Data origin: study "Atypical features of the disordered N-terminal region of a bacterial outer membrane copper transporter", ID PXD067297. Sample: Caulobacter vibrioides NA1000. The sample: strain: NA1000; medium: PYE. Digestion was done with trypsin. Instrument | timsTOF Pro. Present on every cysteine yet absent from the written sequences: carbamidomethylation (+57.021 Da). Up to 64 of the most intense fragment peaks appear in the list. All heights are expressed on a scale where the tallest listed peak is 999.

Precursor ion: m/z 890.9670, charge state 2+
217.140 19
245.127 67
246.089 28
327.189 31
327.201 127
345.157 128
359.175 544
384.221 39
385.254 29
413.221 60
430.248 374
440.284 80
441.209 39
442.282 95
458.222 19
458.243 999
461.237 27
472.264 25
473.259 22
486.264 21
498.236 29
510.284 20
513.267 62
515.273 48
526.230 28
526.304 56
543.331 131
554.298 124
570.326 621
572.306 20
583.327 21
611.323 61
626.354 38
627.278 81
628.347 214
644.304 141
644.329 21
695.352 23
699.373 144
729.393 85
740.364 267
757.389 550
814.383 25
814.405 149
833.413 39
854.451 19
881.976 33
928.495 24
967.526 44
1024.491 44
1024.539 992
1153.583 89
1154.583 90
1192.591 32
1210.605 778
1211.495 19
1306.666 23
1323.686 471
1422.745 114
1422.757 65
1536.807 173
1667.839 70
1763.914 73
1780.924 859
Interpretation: IMNVIGEPIDEQGPIR
Conf.: firm
Modified residues: none | Elemental formula: C77H129N21O25S | Error: +0.3 ppm | Protein's organism: Caulobacter vibrioides | Order not fixed by the main ion series: E11-Q12, P14-R16
Interpreted peaks: b4 = 458.243; y9 = 1024.539; p = 1780.924; y11 = 1210.605; b7 = 757.389; b3 = 359.175; y12 = 1323.686; a4 = 430.248; b7-17 = 740.364; b6 = 628.347; y14 = 1536.807; y7 = 814.405; y6 = 699.373; int(MNV) = 345.157; int(NVI) = 327.201; b5-17 = 554.298; y4 = 442.282; y10+i = 1154.583; y10 = 1153.583; a7 = 729.393; y15 = 1667.839; y13 = 1422.757; b6-17 = 611.323; b9 = 967.526; int(NVIG) = 384.221; y11-18 = 1192.591; y3 = 385.254; int(MN) = 246.089; y12-17 = 1306.666; b8 = 854.451